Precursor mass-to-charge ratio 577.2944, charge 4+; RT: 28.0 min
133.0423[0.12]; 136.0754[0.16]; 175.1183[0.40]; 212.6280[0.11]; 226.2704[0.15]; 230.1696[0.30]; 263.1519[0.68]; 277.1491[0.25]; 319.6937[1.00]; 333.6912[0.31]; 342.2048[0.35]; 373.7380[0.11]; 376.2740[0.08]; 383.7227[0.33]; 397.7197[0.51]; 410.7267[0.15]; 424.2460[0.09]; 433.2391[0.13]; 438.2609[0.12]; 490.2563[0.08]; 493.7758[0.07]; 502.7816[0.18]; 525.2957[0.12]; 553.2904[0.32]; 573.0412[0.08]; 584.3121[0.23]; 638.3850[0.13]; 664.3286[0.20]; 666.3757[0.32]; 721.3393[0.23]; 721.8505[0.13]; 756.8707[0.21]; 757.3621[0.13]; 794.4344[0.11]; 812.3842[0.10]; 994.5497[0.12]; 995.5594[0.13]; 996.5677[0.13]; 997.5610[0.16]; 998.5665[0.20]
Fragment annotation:
y1 +R 175.1183
y4++ +VK[+229.1629]D 373.7380
y5++ +E 438.2609
y6++ +E 502.7816
y7++ +Y 584.3121
y8++ +C[+57.0215] 664.3286
y10++ +AN 756.8707
b1 +[+229.1629]-H[+57.0215] 424.2460
b1++ 212.6280
b2 +E 553.2904
b2++ 277.1491
b3 +L 666.3757
b3++ 333.6912
b4 +Q 794.4344
b4++ 397.7197
b5++ +A 433.2391
b6++ +N 490.2563
y6-H2O++ 493.7758
y11-NH3++ 812.3842
a2 525.2957
a3 638.3850
parent-NH3++++ 573.0412
Imm-C(cam) 133.0423
Imm-Y 136.0754
cleaved tag 230.1696
Candidate peptides:
  [+229.1629]-H[+57.0215]ELQANC[+57.0215]YEEVK[+229.1629]DR (confidence 90%)
Molecular formula: C92[13C]8H158N26[15N]2O32S | Theoretical neutral mass: 2305.1527 Da | Error: -1.8 ppm | Matched intensity: 55% | Bonds covered: 11 of 13 | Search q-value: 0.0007 | Source protein: Cofilin-1 (CFL1, P23528) | Protein positions: 133-146 | Taxon: Homo sapiens | Precursor neutral mass: 2305.148 Da

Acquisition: The sample under study is from Homo sapiens. The sample: strain: SaOS-2; material: osteosarcoma cells; tmt mix: MST4 overexpression and empty vector control, three replicates each. Protease: trypsin. The peptide ions were fragmented by HCD; the mass spectrometer was Orbitrap Fusion.